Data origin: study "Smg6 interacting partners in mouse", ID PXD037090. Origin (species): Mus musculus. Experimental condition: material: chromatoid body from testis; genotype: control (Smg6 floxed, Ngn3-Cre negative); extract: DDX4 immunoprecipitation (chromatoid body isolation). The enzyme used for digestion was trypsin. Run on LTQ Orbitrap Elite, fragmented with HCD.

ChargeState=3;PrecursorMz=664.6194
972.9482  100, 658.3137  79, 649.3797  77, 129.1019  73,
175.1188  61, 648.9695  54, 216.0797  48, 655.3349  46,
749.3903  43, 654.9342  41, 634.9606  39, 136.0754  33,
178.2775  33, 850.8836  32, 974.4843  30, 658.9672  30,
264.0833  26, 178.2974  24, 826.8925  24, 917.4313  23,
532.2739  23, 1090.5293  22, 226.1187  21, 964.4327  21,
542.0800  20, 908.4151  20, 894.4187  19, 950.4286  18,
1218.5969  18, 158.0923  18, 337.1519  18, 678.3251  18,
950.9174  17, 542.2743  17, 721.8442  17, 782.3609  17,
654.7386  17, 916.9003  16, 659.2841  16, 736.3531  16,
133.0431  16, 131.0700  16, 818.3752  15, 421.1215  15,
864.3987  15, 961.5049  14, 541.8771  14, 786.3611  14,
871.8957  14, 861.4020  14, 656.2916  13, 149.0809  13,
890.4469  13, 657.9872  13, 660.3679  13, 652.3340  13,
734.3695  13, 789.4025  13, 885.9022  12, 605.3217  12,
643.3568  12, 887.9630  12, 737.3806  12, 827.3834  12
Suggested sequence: C[Carbamidomethyl]MEESHQEATEKEVER (99%)
Modified residues: carbamidomethylation on C1
Elemental formula: C78H126N24O33S2
Calculated monoisotopic mass: 1990.8361 Da
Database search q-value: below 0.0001
Protein: Non-structural maintenance of chromosomes element 4 (Nsmce4a, G3XA30)
Protein positions: 251-266
Species: Mus musculus
Measured neutral mass: 1990.836 Da
Ions assigned: 175.1188 is y1, 532.2739 is y4, 660.3679 is y5, 789.4025 is y6, 890.4469 is y7, 961.5049 is y8, 1090.5293 is y9, 1218.5969 is y10, 678.3251 is y11(2+), 721.8442 is y12(2+), 786.3611 is y13(2+), 850.8836 is y14(2+), 421.1215 is b3, 158.0923 is y1-17, 133.0431 is a1, 264.0833 is a2